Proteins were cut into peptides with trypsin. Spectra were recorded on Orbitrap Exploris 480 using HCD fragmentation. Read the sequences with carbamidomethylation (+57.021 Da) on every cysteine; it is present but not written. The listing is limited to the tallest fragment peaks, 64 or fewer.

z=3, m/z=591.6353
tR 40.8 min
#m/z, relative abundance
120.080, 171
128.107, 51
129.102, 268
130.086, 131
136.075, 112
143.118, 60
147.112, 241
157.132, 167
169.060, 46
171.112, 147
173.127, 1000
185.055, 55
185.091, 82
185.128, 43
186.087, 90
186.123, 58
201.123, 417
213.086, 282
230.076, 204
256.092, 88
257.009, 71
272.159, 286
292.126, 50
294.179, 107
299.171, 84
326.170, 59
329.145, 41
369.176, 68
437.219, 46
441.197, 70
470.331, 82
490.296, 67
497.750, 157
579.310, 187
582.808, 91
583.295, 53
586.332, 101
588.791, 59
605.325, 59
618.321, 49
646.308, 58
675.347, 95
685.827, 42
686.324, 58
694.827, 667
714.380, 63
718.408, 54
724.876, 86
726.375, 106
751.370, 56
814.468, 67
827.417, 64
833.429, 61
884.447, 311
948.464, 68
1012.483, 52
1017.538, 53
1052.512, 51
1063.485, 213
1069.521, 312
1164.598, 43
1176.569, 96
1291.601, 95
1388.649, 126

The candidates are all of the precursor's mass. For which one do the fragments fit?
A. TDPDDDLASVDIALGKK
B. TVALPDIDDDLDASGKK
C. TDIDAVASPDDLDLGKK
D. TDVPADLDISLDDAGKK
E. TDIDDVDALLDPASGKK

The answer is B, TVALPDIDDDLDASGKK.

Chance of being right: 99%
Explained peaks:
173.127  a(2)
694.827  y(13)++
201.123  b(2)
272.159  b(3)
213.086  internal PD
129.102  y(1)-H2O
147.112  y(1)
1063.485  y(10)
579.310  b(6)-H2O
157.132  internal AL-CO
171.112  internal VA
130.086  y(1)-NH3
1388.649  y(13)
1176.569  y(11)
1291.601  y(12)
185.091  internal PD-CO
441.197  internal PDID
948.464  y(9)
490.296  y(5)
827.417  y(16)-H2O++
833.429  y(8)
143.118  internal VA-CO
588.791  y(11)++
326.170  internal LPD
605.325  y(6)
646.308  y(12)++
686.324  y(13)-NH3++
186.123  internal GK
751.370  y(14)++
718.408  y(7)
185.128  internal AL
685.827  y(13)-H2O++